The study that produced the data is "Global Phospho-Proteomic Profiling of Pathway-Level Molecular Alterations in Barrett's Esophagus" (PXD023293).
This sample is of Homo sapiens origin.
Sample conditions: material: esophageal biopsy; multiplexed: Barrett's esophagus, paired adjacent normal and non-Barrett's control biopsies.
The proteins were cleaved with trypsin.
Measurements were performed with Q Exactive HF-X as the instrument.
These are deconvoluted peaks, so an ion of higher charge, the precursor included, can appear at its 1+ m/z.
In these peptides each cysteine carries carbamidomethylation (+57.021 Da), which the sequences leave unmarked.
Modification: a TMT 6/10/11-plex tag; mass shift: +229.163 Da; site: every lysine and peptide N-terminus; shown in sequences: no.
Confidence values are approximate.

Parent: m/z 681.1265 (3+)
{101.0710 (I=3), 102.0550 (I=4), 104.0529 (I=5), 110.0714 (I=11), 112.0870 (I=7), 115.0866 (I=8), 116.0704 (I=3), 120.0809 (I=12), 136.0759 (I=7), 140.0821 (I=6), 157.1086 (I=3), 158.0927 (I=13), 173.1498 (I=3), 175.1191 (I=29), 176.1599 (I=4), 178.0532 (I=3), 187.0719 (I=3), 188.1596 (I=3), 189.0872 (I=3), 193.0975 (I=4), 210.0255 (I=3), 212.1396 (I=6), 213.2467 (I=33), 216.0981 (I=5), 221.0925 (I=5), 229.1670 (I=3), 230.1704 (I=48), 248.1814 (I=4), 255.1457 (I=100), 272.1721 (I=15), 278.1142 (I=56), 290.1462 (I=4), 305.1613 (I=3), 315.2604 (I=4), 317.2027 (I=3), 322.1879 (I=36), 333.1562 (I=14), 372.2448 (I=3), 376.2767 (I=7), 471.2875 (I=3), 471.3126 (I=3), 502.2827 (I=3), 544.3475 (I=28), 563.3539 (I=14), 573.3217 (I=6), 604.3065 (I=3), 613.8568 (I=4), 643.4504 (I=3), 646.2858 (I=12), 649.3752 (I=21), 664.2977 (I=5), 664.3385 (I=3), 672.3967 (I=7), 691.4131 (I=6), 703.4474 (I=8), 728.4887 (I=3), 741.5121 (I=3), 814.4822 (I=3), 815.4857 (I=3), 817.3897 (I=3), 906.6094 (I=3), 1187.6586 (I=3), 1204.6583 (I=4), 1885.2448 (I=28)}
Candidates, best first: {"AAVAGKKPVVGK": "90%"}
PTMs: only the fixed ones
Chemical formula: C83[13C]16H173N19[15N]4O21
Precursor error: -0.9 ppm
Matched intensity: 10%
Bonds covered: 4 of 11
Organism: Homo sapiens
Observed mass: 2040.358 Da
Order not shown by the fragments: A1-A2, A4-K7, P8-G11
Matched peaks: whole tag at 230.1704 | b2 at 372.2448 | y1 at 376.2767 | b3 at 471.3126 | y5 at 728.4887